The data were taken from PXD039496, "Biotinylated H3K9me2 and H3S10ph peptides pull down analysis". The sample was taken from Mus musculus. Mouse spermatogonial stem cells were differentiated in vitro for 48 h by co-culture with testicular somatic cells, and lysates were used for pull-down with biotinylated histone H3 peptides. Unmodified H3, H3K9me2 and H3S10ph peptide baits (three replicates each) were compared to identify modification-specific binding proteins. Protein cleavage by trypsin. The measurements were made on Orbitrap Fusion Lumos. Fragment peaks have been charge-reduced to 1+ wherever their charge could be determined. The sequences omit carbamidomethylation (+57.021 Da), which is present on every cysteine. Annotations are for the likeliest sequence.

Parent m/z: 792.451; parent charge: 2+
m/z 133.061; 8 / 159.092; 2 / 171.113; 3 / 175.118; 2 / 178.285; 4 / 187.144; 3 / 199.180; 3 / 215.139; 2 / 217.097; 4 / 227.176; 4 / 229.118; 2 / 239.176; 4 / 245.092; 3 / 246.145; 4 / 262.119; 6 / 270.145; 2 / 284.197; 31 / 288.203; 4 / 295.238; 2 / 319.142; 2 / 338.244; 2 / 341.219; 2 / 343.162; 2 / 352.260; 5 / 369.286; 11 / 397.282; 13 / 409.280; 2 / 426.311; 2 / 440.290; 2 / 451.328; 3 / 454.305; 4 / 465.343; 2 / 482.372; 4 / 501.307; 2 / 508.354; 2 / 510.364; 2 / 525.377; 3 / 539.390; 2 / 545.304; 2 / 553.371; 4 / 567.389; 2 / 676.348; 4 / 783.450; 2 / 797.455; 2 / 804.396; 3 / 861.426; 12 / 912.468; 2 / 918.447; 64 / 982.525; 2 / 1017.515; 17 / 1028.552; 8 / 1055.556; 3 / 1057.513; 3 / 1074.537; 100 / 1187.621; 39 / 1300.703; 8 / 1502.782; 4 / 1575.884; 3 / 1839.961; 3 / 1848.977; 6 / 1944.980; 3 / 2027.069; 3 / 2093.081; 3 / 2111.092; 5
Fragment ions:
m/z 175.118: y1
m/z 288.203: y2
m/z 545.304: y4
m/z 676.348: y5
m/z 804.396: y6
m/z 861.426: y7
m/z 918.447: y8
m/z 1017.515: y9
m/z 1074.537: y10
m/z 1187.621: y11
m/z 1300.703: y12
m/z 171.113: b2
m/z 284.197: b3
m/z 397.282: b4
m/z 510.364: b5
m/z 567.389: b6
m/z 1057.513: y10-NH3
m/z 369.286: a4
m/z 482.372: a5
m/z 539.390: a6
m/z 783.450: precursor-H2O(2+)
m/z 199.180: int(LL-CO)
m/z 227.176: int(LL)
Candidate peptides:
1. LGLLLGVGGQMQELR - confident, 99%
Monoisotopic mass: 1582.8865 Da | Explained intensity: 72% | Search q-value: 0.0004 | Protein: H/ACA ribonucleoprotein complex subunit DKC1 (Dkc1, Q9ESX5) | Location: 233-247 | Neutral mass: 1582.887 Da | Peptide ends: one end was not made by the enzyme | Residues whose order the peaks leave open: L1-G2, Q12-E13